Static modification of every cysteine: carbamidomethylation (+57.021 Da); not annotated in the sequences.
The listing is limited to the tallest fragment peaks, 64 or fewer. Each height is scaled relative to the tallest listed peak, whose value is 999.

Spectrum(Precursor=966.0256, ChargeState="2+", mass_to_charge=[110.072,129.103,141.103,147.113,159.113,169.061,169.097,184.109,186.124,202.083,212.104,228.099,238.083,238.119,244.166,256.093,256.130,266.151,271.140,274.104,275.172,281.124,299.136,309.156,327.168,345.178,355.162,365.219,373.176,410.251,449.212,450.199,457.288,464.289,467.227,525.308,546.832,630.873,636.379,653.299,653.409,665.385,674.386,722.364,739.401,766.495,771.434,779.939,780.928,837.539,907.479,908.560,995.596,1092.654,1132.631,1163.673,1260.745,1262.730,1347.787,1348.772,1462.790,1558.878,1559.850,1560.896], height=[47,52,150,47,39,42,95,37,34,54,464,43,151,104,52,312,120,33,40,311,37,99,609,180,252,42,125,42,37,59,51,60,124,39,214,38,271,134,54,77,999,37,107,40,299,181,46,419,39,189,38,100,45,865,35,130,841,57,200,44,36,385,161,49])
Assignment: EGSVPNSPAPSAALPVGRPK (99%)
Modified residues: none; Molecular formula: C84H139N25O27; Bonds covered: 13 of 19; Species: Neurospora crassa; Measured neutral mass: 1930.037 Da; Order taken from the database: E1-S3, P5-N6, P8-A9, P15-V16, G17-R18
Fragment annotation: 129.103: y1-H2O | 141.103: int. PA-CO | 147.113: y1 | 169.061: b2-H2O | 169.097: int. PA | 184.109: int. PN-CO | 202.083: int. NS | 212.104: int. PN | 238.119: int. SPA-H2O | 244.166: y2 | 256.093: b3-H2O | 256.130: int. SPA | 266.151: int. PAP | 274.104: b3 | 281.124: int. PNS-H2O | 299.136: int. PNS | 327.168: int. APSA | 345.178: a4 | 355.162: b4-H2O | 373.176: b4 | 410.251: int. PVGR | 457.288: y4 | 467.227: int. PNSPA | 546.832: y11²⁺ | 630.873: y13²⁺ | 636.379: y6-NH3 | 653.299: b7-H2O | 653.409: y6 | 665.385: y14-H2O²⁺ | 674.386: y14²⁺ | 766.495: y7 | 771.434: y16-NH3²⁺ | 779.939: y16²⁺ | 837.539: y8 | 908.560: y9 | 995.596: y10 | 1092.654: y11 | 1260.745: y13 | 1347.787: y14 | 1558.878: y16

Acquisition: Origin (species): Neurospora crassa. Experimental condition: strain: FGSC 2489; genotype: wild type; medium: Vogel's salts, pre-grown on 2% sucrose; treatment: cellobiose; dose: 0.5%; time: 2 minute. enzyme=trypsin. Data were collected on Q Exactive.